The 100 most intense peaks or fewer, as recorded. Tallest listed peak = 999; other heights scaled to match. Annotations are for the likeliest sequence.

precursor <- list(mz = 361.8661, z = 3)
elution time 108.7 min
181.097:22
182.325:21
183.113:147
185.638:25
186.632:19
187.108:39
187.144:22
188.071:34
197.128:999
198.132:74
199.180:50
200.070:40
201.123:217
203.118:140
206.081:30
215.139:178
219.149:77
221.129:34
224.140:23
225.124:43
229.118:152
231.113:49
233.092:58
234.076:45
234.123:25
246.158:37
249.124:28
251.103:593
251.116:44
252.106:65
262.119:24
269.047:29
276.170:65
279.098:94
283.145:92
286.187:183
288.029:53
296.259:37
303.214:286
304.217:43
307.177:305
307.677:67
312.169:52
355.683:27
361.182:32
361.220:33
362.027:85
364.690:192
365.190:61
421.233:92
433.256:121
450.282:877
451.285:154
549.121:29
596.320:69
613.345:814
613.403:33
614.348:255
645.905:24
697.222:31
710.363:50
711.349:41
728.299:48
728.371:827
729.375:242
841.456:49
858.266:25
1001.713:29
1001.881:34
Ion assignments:
- y2, 303.214
- y3, 450.282
- y4, 613.345
- y4^2, 307.177
- y5, 728.371
- y5^2, 364.690
- y6, 841.456
- y6^2, 421.233
- y2-NH3, 286.187
- y3-NH3, 433.256
- y4-NH3, 596.320
- y5-H2O, 710.363
- y5-NH3, 711.349
- y5-H2O^2, 355.683
- b2-H2O, 225.124
- a2, 215.139
- internal-LD-CO, 201.123
- internal-LD, 229.118
- internal-DY-CO, 251.103
- internal-FK, 276.170
- internal-DY, 279.098
- internal-DY-CO 13C, 252.106
- y2 13C, 304.217
- y4^2 13C, 307.677
- y5^2 13C, 365.190
- y3 13C, 451.285
- y4 13C, 614.348
- y5 13C, 729.375
Proposed peptide: EILDYFKR (99%)
PTMs: none
Error: +0.4 ppm
Explained intensity: 69%
Bond coverage: 5 of 7
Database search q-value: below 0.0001
Protein match: ATPase AAA-type core domain-containing protein (CT0993, Q8KDQ2)
Protein positions: 288-295
Organism: Chlorobaculum tepidum
Order not shown by the fragments: E1-I2, K7-R8

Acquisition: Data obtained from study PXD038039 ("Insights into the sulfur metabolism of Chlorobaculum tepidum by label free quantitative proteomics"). The analysed material came from Chlorobaculum tepidum TLS. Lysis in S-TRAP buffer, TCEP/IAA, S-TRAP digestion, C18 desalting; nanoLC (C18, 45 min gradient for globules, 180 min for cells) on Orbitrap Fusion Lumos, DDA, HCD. Recorded for this sample: material: whole cell lysate; time: 40 hours post incubation. Protease for the digest: trypsin. Fragmentation was carried out by HCD.